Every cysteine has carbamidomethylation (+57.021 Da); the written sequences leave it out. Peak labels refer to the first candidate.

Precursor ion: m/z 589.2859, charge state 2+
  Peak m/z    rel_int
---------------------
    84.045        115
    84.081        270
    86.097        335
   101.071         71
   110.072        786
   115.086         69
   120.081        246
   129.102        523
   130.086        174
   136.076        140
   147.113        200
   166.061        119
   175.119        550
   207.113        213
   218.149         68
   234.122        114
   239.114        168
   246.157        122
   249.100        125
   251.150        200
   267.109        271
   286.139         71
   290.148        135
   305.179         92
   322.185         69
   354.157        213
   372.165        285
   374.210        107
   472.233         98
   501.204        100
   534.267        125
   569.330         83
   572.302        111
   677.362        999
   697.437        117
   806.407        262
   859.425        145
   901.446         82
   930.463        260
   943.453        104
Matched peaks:
175.119: y1
677.362: y5
806.407: y6
943.453: y7
472.233: y7++
372.165: b3
501.204: b4
354.157: b3-H2O
207.113: a2
239.114: int. HE-CO
249.100: int. HE-H2O
267.109: int. HE
84.045: immonium E-H2O
86.097: immonium L/I
110.072: immonium H
120.081: immonium F
136.076: immonium Y
Match: SFHEPYLER (prob. 98%)
Elemental formula: C54H76N14O16
Theoretical neutral mass: 1176.5564 Da
Intensity explained: 60%
Backbone bonds with an ion: 4 of 8
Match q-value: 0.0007
Measured neutral mass: 1176.557 Da
Residues whose order the peaks leave open: S1-F2, P5-E8

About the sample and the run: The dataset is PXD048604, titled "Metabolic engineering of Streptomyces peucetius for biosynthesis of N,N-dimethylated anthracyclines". Taxon: Streptomyces peucetius subsp. caesius. Protein cleavage by trypsin. Instrument: Q Exactive HF; fragmentation: HCD.